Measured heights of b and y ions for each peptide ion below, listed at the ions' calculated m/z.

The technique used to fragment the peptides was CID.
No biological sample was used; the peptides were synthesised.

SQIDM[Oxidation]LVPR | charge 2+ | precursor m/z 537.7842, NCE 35
{175.119, 5} = y1
{216.098, 23} = b2
{272.172, 100} = y2
{316.183, 1} = y5^2
{329.182, 7} = b3
{371.240, 18} = y3
{430.239, 4} = y7^2
{444.209, 4} = b4
{484.324, 6} = y4
{494.268, 2} = y8^2
{591.244, 3} = b5
{631.360, 7} = y5
{704.328, 11} = b6
{746.387, 35} = y6
{803.397, 81} = b7
{859.471, 50} = y7
{900.450, 3} = b8
{987.529, 1} = y8

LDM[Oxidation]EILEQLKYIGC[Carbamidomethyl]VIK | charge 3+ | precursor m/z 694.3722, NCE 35
{229.118, 3} = b2
{260.152, 2} = y4^2
{260.197, 2} = y2
{288.662, 1} = y5^2
{345.204, 1} = y6^2
{359.265, 1} = y3
{376.154, 5} = b3
{490.784, 9} = y8^2
{505.196, 10} = b4
{519.296, 1} = y4
{547.326, 5} = y9^2
{576.317, 17} = y5
{611.355, 12} = y10^2
{615.326, 2} = b10^2
{618.280, 70} = b5
{675.876, 47} = y11^2
{689.401, 4} = y6
{731.364, 7} = b6
{732.418, 100} = y12^2
{753.400, 2} = b12^2
{788.960, 57} = y13^2
{852.465, 22} = y7
{853.482, 76} = y14^2
{860.407, 4} = b7
{911.460, 6} = b15^2
{926.999, 77} = y15^2
{968.002, 1} = b16^2
{980.560, 3} = y8
{984.513, 51} = y16^2
{988.466, 3} = b8
{1093.644, 1} = y9
{1101.550, 7} = b9
{1221.702, 1} = y10
{1229.645, 1} = b10
{1350.745, 1} = y11
{1392.708, 1} = b11
{1463.829, 1} = y12
{1505.792, 1} = b12
{1821.912, 1} = b15

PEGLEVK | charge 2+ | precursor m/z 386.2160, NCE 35
{147.113, 11} = y1
{227.103, 25} = b2
{246.181, 100} = y2
{273.168, 1} = y5^2
{284.124, 6} = b3
{375.224, 1} = y3
{397.208, 3} = b4
{488.308, 2} = y4
{526.251, 76} = b5
{545.329, 70} = y5
{625.319, 10} = b6
{674.372, 28} = y6

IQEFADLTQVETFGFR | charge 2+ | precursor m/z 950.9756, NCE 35
{322.187, 4} = y2
{371.193, 9} = b3
{379.209, 30} = y3
{492.251, 1} = y8^2
{518.261, 6} = b4
{526.277, 25} = y4
{589.298, 9} = b5
{599.317, 1} = y10^2
{627.325, 61} = y5
{656.830, 1} = y11^2
{692.349, 1} = y12^2
{704.325, 15} = b6
{756.367, 94} = y6
{817.409, 28} = b7
{855.436, 67} = y7
{918.457, 19} = b8
{983.495, 57} = y8
{1046.515, 21} = b9
{1084.542, 100} = y9
{1145.584, 36} = b10
{1197.626, 30} = y10
{1274.626, 22} = b11
{1312.653, 45} = y11
{1375.674, 8} = b12
{1383.690, 26} = y12
{1522.742, 13} = b13
{1530.759, 15} = y13
{1579.764, 2} = b14
{1659.801, 17} = y14
{1726.832, 3} = b15

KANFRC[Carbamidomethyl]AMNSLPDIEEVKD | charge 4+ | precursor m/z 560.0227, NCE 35
{181.108, 1} = y3^2
{200.139, 1} = b2
{231.129, 3} = b4^2
{259.799, 1} = b6^3
{262.140, 7} = y2
{283.478, 1} = b7^3
{310.150, 1} = y5^2
{314.182, 3} = b3
{327.158, 1} = b8^3
{361.208, 5} = y3
{365.173, 1} = b9^3
{366.692, 3} = y6^2
{389.195, 2} = b6^2
{394.183, 10} = b10^3
{424.206, 3} = y7^2
{431.878, 21} = b11^3
{461.251, 3} = b4
{464.229, 7} = b12^3
{472.732, 66} = y8^2
{490.234, 11} = b8^2
{490.251, 11} = y4
{502.571, 10} = b13^3
{529.274, 5} = y9^2
{547.255, 16} = b9^2
{572.790, 2} = y10^2
{583.280, 18} = b15^3
{590.771, 79} = b10^2
{617.352, 2} = b5
{619.293, 10} = y5
{626.294, 11} = b16^3
{647.313, 100} = b11^2
{659.317, 26} = b17^3
{695.332, 2} = y12^2
{702.015, 33} = b18^3
{732.377, 5} = y6
{753.353, 13} = b13^2
{777.382, 2} = b6
{809.895, 14} = b14^2
{810.866, 15} = y14^2
{847.404, 2} = y7
{848.420, 2} = b7
{874.416, 16} = b15^2
{938.938, 5} = b16^2
{944.457, 43} = y8
{962.451, 1} = y16^2
{979.460, 1} = b8
{988.472, 22} = b17^2
{1019.472, 1} = y17^2
{1052.519, 1} = b18^2
{1180.535, 1} = b10

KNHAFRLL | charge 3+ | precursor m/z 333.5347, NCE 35
{122.076, 1} = b2^2
{132.102, 5} = y1
{190.606, 2} = b3^2
{201.147, 1} = y3^2
{226.124, 8} = b4^2
{243.145, 1} = b2
{245.186, 3} = y2
{299.658, 2} = b5^2
{377.709, 1} = b6^2
{378.729, 9} = y6^2
{380.204, 15} = b3
{401.287, 32} = y3
{435.751, 100} = y7^2
{451.241, 1} = b4
{548.355, 59} = y4
{598.310, 1} = b5
{619.393, 22} = y5
{754.411, 1} = b6

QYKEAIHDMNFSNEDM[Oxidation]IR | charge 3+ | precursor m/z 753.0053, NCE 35
{218.123, 1} = y3^2
{275.137, 3} = b4^2
{288.203, 6} = y2
{292.129, 2} = b2
{340.158, 1} = y5^2
{367.198, 3} = b6^2
{397.179, 10} = y6^2
{420.224, 2} = b3
{435.238, 19} = y3
{493.241, 12} = b8^2
{514.229, 11} = y8^2
{549.267, 21} = b4
{550.265, 51} = y4
{558.761, 10} = b9^2
{571.251, 9} = y9^2
{615.782, 18} = b10^2
{620.304, 7} = b5
{636.771, 17} = y10^2
{679.308, 30} = y5
{689.316, 37} = b11^2
{694.284, 18} = y11^2
{733.388, 24} = b6
{762.814, 48} = y12^2
{793.351, 46} = y6
{819.356, 13} = y13^2
{854.375, 23} = b14^2
{854.875, 23} = y14^2
{870.447, 19} = b7
{880.383, 100} = y7
{911.889, 11} = b15^2
{919.396, 29} = y15^2
{983.443, 39} = y16^2
{985.406, 11} = b16^2
{985.474, 11} = b8
{1027.451, 33} = y8
{1041.948, 4} = b17^2
{1064.975, 2} = y17^2
{1116.514, 2} = b9
{1141.494, 32} = y9
{1230.557, 2} = b10
{1272.535, 25} = y10
{1377.626, 1} = b11
{1387.562, 17} = y11
{1464.658, 1} = b12
{1524.621, 1} = y12

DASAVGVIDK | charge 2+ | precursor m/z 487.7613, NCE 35
{147.113, 1} = y1
{187.071, 20} = b2
{262.140, 10} = y2
{266.160, 1} = y5^2
{274.103, 12} = b3
{345.140, 17} = b4
{351.213, 1} = y7^2
{375.224, 19} = y3
{394.729, 13} = y8^2
{430.248, 2} = y9^2
{444.209, 57} = b5
{474.292, 7} = y4
{501.230, 5} = b6
{531.314, 100} = y5
{600.299, 15} = b7
{630.382, 56} = y6
{701.419, 31} = y7
{713.383, 10} = b8
{788.451, 78} = y8
{828.410, 4} = b9
{859.488, 1} = y9